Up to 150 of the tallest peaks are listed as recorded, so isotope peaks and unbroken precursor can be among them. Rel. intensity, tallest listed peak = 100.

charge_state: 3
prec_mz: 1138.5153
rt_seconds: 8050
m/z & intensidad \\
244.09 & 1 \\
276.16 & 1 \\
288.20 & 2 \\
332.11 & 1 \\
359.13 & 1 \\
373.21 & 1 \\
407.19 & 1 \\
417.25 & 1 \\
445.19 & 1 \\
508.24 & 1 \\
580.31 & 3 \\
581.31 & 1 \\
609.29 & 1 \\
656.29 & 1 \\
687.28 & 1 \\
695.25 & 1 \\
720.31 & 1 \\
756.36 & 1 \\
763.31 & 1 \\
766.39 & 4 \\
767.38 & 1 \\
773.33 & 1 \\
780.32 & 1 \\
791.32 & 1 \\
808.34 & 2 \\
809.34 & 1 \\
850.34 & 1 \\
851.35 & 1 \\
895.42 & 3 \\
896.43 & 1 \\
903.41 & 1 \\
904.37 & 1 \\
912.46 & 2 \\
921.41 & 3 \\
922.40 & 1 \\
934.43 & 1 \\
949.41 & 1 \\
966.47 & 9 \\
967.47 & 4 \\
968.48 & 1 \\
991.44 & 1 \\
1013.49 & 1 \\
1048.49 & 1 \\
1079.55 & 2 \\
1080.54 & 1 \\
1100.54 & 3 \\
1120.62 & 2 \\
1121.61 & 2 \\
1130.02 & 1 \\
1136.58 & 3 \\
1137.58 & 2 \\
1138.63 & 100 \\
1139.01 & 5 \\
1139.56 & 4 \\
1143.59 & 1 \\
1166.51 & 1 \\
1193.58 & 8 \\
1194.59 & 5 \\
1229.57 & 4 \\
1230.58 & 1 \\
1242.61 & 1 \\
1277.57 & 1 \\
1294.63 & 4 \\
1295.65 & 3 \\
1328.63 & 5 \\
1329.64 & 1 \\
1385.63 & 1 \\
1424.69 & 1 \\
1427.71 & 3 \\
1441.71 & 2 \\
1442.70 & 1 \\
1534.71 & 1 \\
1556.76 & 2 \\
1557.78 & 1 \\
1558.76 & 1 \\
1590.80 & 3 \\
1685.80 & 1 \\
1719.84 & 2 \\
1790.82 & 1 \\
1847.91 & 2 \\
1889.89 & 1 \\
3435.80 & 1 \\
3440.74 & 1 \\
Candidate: INGC(+57.02)YEALSGGATTEGFEDFTGGIAEWYELR (prob. 0.99)
Elemental formula: C151H217N37O52S
Explained intensity: 28%
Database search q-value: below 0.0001
Neutral mass: 3412.524 Da
Order taken from the database: I1-C4, Y5-A7, S9-E15, G16-F17, L30-R31
Peak labels: y_2+ 288.20 | y_3+ 417.25 | b_4+ 445.19 | y_4+ 580.31 | y_4+ isotope 581.31 | y_5+ 766.39 | b_7+ 808.34 | b_7+ isotope 809.34 | y_6+ 895.42 | y_6+ isotope 896.43 | b_8-H2O+ 903.41 | b_8-NH3+ 904.37 | b_8+ 921.41 | y_7+ 966.47 | y_7+ isotope 967.47 | y_8+ 1079.55 | y_8+ isotope 1080.54 | y_9+ 1136.58 | y_9+ isotope 1137.58 | y_21-NH3++ 1166.51 | y_10+ 1193.58 | y_10+ isotope 1194.59 | b_13-NH3+ 1277.57 | y_11+ 1294.63 | y_12-NH3+ 1424.69 | y_12+ 1441.71 | y_13+ 1556.76 | y_14+ 1685.80 | y_16+ 1889.89

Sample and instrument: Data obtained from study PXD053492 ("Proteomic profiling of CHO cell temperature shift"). The specimen is from Cricetulus griseus. Experimental condition: strain: CHO-K1 (monoclonal antibody producing); material: cells; medium: SFM-II; treatment: 37 °C (no shift). The protease here was trypsin. Measured on Orbitrap Eclipse (HCD).